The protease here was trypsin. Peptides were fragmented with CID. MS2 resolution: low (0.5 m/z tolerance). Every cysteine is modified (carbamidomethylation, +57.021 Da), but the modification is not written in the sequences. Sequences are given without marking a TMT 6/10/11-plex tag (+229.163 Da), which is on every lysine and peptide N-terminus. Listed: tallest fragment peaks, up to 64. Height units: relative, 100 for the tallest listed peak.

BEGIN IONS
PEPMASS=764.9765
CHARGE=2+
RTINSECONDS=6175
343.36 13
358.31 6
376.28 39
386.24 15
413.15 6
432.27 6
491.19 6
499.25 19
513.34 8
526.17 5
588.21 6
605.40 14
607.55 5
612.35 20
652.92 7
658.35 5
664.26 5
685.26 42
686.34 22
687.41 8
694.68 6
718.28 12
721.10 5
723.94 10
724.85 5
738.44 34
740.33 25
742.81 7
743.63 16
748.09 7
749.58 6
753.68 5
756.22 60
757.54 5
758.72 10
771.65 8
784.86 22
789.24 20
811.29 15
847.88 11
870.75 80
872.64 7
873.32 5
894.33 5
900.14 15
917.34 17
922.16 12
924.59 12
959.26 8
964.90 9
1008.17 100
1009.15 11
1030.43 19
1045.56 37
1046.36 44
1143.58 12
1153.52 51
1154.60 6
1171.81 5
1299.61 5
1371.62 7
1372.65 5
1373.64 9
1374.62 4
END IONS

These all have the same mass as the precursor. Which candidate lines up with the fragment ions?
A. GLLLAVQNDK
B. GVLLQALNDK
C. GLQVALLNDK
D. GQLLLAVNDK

Which one? B, GVLLQALNDK. Count the b and y ions that match: 6 for A, 15 for B, 7 for C and 5 for D.

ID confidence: near certain, 99%
Ion assignments:
376.28  y1
386.24  b2
491.19  y2
499.25  b3
588.21  y3-NH3
605.40  y3
612.35  b4
718.28  y4
740.33  b5
756.22  parent-H2O++
789.24  y5
811.29  b6
917.34  y6
924.59  b7
1030.43  y7
1143.58  y8
1153.52  b9
1154.60  b9 13C